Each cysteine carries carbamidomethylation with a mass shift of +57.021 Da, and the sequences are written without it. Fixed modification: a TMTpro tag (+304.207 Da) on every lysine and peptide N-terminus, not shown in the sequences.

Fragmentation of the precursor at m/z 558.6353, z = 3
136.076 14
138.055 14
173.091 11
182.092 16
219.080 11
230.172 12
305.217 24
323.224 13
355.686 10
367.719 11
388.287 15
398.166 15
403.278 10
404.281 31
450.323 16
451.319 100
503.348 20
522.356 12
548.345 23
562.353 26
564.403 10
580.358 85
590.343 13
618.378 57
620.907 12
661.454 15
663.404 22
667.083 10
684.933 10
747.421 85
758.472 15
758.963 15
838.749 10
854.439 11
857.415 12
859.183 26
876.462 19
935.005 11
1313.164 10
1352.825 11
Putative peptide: VVDEEAM(+15.99)EK (99%)
Calculated mass: 1672.8839 Da
Mass error: +0.1 ppm
Matched intensity: 52%
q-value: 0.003
Assigned peaks: 451.319 y1+, 580.358 y2+, 404.281 b1+, 503.348 b2+, 618.378 b3+, 747.421 b4+, 876.462 b5+, 562.353 y2-H2O+, 355.686 y3-NH3++, 219.080 internal-AM(+15.99)

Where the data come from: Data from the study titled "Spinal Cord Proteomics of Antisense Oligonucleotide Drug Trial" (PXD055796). Organism of origin: Homo sapiens. The sample: run type: fraction series; material: spinal cord tissue; extract: high-pH reversed-phase peptide fraction; fraction: 43. The proteins had been digested by trypsin. Recorded with HCD fragmentation (instrument: Orbitrap Astral).